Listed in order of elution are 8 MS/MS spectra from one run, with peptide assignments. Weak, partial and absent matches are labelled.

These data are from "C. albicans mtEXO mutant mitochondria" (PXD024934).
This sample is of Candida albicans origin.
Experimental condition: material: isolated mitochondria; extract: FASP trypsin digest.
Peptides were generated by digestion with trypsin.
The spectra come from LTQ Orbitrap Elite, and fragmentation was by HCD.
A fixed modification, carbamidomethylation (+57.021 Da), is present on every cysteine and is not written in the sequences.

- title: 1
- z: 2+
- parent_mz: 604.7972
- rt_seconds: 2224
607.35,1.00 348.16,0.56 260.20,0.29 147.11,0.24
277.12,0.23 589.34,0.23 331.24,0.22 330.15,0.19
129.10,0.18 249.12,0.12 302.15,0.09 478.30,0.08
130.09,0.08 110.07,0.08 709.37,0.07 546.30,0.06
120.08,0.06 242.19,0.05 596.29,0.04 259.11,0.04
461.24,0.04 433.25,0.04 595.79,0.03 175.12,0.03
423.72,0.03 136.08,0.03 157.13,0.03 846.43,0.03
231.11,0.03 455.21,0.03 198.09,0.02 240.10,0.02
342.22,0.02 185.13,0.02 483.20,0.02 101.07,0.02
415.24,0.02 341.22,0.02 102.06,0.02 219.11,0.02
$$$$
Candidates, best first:
1. QSFHYGSLNR - 90%
Fragment assignments:
  175.12 y1
  546.30 y5
  709.37 y6
  846.43 y7
  423.72 y7(2+)
  198.09 b2-H2O
  483.20 b4-NH3
  101.07 a1
  595.79 precursor-H2O(2+)
  596.29 precursor-NH3(2+)
  110.07 immonium H
  120.08 immonium F
  136.08 immonium Y

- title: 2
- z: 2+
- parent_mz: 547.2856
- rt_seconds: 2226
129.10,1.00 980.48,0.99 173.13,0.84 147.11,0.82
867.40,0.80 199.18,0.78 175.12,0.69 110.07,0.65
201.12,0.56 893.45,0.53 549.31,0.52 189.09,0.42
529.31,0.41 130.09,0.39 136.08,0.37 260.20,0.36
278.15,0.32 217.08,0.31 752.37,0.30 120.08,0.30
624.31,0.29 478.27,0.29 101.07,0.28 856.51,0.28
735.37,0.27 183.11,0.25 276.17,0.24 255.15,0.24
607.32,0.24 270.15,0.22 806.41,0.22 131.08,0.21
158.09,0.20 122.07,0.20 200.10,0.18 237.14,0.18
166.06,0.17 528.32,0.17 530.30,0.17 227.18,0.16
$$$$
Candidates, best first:
1. ISSAQESIMK - 99%
Fragment assignments:
  147.11 y1
  278.15 y2
  478.27 y4
  607.32 y5
  806.41 y7
  893.45 y8
  980.48 y9
  201.12 b2
  129.10 y1-H2O
  130.09 y1-NH3
  183.11 b2-H2O
  270.15 b3-H2O
  173.13 a2
  101.07 immonium Q

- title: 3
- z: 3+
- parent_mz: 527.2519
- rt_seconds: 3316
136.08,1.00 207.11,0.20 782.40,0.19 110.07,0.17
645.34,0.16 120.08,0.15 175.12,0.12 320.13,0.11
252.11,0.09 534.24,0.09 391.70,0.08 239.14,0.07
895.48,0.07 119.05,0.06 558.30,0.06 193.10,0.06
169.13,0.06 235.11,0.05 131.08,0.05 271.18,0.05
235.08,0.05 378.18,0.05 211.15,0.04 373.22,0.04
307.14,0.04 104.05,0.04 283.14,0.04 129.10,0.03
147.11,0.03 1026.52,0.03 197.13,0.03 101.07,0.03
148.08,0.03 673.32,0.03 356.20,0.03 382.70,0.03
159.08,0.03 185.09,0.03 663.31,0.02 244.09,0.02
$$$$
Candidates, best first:
1. YADGFMIHSGQPTR - 99%
Fragment assignments:
  175.12 y1
  373.22 y3
  558.30 y5
  645.34 y6
  782.40 y7
  391.70 y7(2+)
  895.48 y8
  1026.52 y9
  673.32 y12(2+)
  235.11 b2
  356.20 y3-NH3
  382.70 y7-H2O(2+)
  207.11 a2
  244.09 internal ADG
  283.14 internal GQP
  320.13 internal DGF
  101.07 immonium Q
  104.05 immonium M
  110.07 immonium H
  120.08 immonium F
  136.08 immonium Y

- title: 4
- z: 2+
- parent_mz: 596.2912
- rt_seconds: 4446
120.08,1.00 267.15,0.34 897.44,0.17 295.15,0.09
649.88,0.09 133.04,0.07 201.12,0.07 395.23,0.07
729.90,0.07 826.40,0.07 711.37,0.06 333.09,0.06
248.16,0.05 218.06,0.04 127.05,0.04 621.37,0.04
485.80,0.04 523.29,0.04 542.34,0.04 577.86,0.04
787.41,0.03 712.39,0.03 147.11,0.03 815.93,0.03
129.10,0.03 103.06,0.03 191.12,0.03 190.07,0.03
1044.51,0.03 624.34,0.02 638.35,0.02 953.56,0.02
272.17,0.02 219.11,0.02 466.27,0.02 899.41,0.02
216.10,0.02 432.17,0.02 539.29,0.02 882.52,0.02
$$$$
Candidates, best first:
1. FFADSTGAFTK - 99%
Fragment assignments:
  147.11 y1
  248.16 y2
  395.23 y3
  466.27 y4
  523.29 y5
  624.34 y6
  711.37 y7
  826.40 y8
  897.44 y9
  1044.51 y10
  295.15 b2
  129.10 y1-H2O
  267.15 a2
  191.12 internal FA-CO
  219.11 internal FA
  120.08 immonium F

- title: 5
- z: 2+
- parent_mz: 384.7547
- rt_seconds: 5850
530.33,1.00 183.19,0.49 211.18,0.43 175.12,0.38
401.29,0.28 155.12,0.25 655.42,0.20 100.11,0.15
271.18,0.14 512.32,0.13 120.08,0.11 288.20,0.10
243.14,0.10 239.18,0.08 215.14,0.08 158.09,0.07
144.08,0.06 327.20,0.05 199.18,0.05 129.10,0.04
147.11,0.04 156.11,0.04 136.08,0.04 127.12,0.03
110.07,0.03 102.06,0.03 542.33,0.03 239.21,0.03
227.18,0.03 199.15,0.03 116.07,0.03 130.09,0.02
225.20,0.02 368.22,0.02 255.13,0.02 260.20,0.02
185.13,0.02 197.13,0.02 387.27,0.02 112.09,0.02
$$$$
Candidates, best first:
1. IIQLGPK - 80%
2. anything else - 20%
Fragment assignments:
  147.11 y1
  542.33 y5
  655.42 y6
  227.18 b2
  129.10 y1-H2O
  130.09 y1-NH3
  199.18 a2

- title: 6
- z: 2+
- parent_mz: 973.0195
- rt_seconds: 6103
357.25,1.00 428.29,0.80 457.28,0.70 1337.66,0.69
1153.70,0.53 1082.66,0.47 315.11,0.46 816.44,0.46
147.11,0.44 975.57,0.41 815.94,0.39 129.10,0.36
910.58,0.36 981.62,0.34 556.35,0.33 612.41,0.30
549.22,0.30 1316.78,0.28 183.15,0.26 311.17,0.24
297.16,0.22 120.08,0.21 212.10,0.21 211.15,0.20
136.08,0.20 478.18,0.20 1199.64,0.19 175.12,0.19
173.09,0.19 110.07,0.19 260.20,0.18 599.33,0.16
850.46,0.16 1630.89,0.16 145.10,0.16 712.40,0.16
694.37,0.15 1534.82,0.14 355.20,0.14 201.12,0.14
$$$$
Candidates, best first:
1. ISNPGCYATAAQVAIAPLK - 99%
Fragment assignments:
  147.11 y1
  260.20 y2
  357.25 y3
  428.29 y4
  612.41 y6
  910.58 y9
  981.62 y10
  1082.66 y11
  1153.70 y12
  1316.78 y13
  1630.89 y16
  815.94 y16(2+)
  201.12 b2
  129.10 y1-H2O
  297.16 b3-H2O
  145.10 internal AT-CO
  173.09 internal AT
  183.15 internal PL-CO
  211.15 internal PL
  212.10 internal NP
  315.11 internal PGC
  478.18 internal PGCY
  549.22 internal PGCYA
  136.08 immonium Y
  816.44 y16(2+) M+1

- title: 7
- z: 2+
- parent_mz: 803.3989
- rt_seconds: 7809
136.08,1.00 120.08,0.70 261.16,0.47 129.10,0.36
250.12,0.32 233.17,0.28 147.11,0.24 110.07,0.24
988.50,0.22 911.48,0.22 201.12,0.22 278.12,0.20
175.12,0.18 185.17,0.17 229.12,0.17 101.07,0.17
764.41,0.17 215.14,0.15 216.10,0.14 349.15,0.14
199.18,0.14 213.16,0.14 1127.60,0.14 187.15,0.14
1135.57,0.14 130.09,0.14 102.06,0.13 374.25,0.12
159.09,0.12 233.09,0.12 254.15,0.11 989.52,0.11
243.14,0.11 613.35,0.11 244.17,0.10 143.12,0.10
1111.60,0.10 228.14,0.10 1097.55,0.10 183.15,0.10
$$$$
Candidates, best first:
1. NYASASYFAEELLK - 60%
2. anything else - 40%
Fragment assignments:
  147.11 y1
  278.12 b2
  349.15 b3
  129.10 y1-H2O
  130.09 y1-NH3
  613.35 y5-H2O
  250.12 a2
  102.06 immonium E
  120.08 immonium F
  136.08 immonium Y

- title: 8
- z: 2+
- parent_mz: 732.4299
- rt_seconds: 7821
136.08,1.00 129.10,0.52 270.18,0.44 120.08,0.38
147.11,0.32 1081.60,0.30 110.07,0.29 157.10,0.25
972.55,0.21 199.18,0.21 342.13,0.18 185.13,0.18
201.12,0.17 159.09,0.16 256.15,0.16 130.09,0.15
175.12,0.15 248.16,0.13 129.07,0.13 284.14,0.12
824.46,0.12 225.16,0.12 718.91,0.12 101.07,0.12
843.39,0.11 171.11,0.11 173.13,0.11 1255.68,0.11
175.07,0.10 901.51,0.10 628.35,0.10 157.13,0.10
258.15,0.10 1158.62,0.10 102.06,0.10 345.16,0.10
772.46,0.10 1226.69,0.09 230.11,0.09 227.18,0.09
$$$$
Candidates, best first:
1. GVLLGSLSNYLVTK - 90%
Fragment assignments:
  147.11 y1
  248.16 y2
  824.46 y7
  1081.60 y10
  157.10 b2
  270.18 b3
  130.09 y1-NH3
  129.10 a2
  171.11 internal LG
  173.13 internal SL-CO
  199.18 internal LL-CO
  201.12 internal SL
  227.18 internal LL
  258.15 internal LGS
  136.08 immonium Y